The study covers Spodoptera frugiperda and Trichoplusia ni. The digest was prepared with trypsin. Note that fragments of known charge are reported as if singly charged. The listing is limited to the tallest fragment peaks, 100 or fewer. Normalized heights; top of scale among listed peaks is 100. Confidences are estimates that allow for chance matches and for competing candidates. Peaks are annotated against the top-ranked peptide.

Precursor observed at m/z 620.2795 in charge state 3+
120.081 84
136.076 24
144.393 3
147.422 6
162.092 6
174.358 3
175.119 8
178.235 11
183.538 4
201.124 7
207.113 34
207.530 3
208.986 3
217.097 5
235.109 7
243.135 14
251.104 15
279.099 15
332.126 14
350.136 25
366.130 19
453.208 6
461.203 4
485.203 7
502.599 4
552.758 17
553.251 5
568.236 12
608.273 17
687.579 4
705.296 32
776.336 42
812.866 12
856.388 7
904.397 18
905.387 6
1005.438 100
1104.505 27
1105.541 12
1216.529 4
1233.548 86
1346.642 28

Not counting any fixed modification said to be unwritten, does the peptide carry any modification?
Modifications to report: none.

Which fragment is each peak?
- y1, 175.119
- y3, 453.208
- y4, 568.236
- y5, 705.296
- y6, 776.336
- y7, 904.397
- y8, 1005.438
- y9, 1104.505
- y9 2+, 552.758
- y10, 1233.548
- y11, 1346.642
- y13 2+, 812.866
- y14 2+, 856.388
- b2, 235.109
- b3, 350.136
- y10-NH3, 1216.529
- b2-H2O, 217.097
- b3-H2O, 332.126
- b5-H2O, 608.273
- a2, 207.113
- int(VT), 201.124
- int(IE), 243.135
- int(DY-CO), 251.104
- int(DY), 279.099
- int(SDY), 366.130
- immonium F, 120.081
- immonium Y, 136.076

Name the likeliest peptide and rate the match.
{"FSDYIEVTQAHDYDR": "99%"}

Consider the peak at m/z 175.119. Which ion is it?
What appears at m/z 175.119 is y1, namely the last residue (R), charge 1+.

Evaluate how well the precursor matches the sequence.
The calculated value is m/z 620.2796, and the resulting error is -0.2 ppm.